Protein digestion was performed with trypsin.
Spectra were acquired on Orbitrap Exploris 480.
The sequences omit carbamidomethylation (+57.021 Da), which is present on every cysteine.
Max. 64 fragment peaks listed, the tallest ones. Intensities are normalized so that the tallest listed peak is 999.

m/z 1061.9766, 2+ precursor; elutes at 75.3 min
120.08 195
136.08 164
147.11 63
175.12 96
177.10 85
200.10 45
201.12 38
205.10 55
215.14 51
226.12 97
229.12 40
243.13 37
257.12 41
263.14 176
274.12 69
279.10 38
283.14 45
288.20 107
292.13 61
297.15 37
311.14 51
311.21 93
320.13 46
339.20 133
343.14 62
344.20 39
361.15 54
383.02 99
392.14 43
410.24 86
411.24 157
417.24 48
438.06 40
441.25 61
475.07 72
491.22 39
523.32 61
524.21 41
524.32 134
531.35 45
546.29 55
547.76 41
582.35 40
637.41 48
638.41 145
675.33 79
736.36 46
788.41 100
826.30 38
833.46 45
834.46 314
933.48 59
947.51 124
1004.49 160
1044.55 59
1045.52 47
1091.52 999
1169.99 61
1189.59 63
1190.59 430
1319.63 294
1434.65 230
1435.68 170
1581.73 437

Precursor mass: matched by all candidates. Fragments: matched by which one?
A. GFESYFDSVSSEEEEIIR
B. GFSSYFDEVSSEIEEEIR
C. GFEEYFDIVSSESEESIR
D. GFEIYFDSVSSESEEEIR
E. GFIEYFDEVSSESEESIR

Answer: B
Matched b and y ion counts: 7 for A, 14 for B, 3 for C, 6 for D and 3 for E.

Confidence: near certain
Fragment ions: 120.08 [Imm-F]; 136.08 [Imm-Y]; 175.12 [y1]; 177.10 [a2]; 201.12 [EV-CO internal]; 205.10 [b2]; 215.14 [EI-CO internal]; 229.12 [EV internal]; 243.13 [EI internal]; 274.12 [b3-H2O]; 283.14 [YF-CO internal]; 288.20 [y2]; 292.13 [b3]; 311.14 [YF internal]; 361.15 [b4-H2O]; 392.14 [FDE internal]; 417.24 [y3]; 491.22 [FDEV internal]; 524.21 [b5-H2O]; 546.29 [y4]; 675.33 [y5]; 788.41 [y6]; 1004.49 [y8]; 1091.52 [y9]; 1190.59 [y10]; 1319.63 [y11]; 1434.65 [y12]; 1581.73 [y13]